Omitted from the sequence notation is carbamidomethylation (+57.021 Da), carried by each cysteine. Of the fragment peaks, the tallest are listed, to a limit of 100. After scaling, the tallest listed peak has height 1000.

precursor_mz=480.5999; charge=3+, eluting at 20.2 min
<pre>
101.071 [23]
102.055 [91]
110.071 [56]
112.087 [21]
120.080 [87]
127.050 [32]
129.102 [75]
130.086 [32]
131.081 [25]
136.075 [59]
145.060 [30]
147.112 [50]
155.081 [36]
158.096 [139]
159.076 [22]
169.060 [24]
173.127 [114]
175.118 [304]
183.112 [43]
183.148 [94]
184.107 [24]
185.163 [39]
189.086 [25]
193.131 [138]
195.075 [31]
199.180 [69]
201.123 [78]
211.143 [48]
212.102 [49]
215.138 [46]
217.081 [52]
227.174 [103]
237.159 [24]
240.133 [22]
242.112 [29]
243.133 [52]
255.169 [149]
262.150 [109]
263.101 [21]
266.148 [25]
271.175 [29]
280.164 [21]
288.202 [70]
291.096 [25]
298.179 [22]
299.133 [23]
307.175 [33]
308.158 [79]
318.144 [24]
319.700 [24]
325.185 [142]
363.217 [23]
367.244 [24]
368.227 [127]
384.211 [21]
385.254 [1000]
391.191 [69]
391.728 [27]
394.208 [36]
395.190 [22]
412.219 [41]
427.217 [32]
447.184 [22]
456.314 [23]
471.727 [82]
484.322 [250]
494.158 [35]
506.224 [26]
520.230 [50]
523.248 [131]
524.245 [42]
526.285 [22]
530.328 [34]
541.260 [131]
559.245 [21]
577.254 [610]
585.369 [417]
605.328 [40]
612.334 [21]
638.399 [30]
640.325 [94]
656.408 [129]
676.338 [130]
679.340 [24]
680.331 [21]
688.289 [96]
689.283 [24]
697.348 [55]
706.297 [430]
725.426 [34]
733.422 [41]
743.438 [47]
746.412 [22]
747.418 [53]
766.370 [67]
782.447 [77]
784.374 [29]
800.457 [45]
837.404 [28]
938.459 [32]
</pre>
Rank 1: NPISEVGSATVPLR (almost certain, 99%)
PTMs: none | Formula: C62H106N18O21 | Theoretical neutral mass: 1438.7780 Da | Precursor mass error: -0.1 ppm | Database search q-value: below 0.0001 | Taxon: Canis lupus | Measured neutral mass: 1438.778 Da | Order taken from the database: N1-P2
Fragment annotation: 385.254: y3; 585.369: y5; 175.118: y1; 484.322: y4; 325.185: b3; 193.131: y3²⁺; 541.260: b5; 523.248: b5-H2O; 656.408: y6; 368.227: y3-NH3; 173.127: int(IS-CO); 183.148: int(PI-CO); 640.325: b6; 102.055: immonium E; 308.158: b3-NH3; 201.123: int(IS); 782.447: y8-H2O; 288.202: y2; 766.370: b8-H2O; 697.348: b7; 217.081: int(SE); 212.102: b2; 211.143: int(PI); 743.438: y7; 800.457: y8; 183.112: int(IS-H2O); 412.219: b4; 394.208: b4-H2O; 725.426: y7-H2O; 307.175: b3-H2O; 127.050: int(GS-H2O); 427.217: int(PISE); 938.459: b10-H2O; 195.075: b2-NH3; 638.399: y6-H2O; 145.060: int(GS); 271.175: y2-NH3; 784.374: b8; 837.404: b9-H2O; 391.728: y8-H2O²⁺; 189.086: int(SE-CO); 131.081: int(SA-CO); 367.244: y3-H2O; 319.700: y6-H2O²⁺; 184.107: a2; 679.340: b7-H2O; 363.217: y7-H2O²⁺; 159.076: int(SA); 395.190: b4-NH3; 526.285: int(PISEV); 612.334: a6; 112.087: immonium R-NH3

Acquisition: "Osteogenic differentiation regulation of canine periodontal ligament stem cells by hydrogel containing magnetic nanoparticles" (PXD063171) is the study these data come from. The specimen is from Canis lupus lupus. Proteins extracted in urea/TEAB with protease inhibitor (EasyPep kit), reduced with TCEP, alkylated with iodoacetamide, digested 3 h, cleaned up, dried and resuspended in 0.1% formic acid; analysed on a Q Exactive. Recorded for this sample: material: periodontal ligament stem cells. Proteins were cut into peptides with trypsin. Acquired on Q Exactive.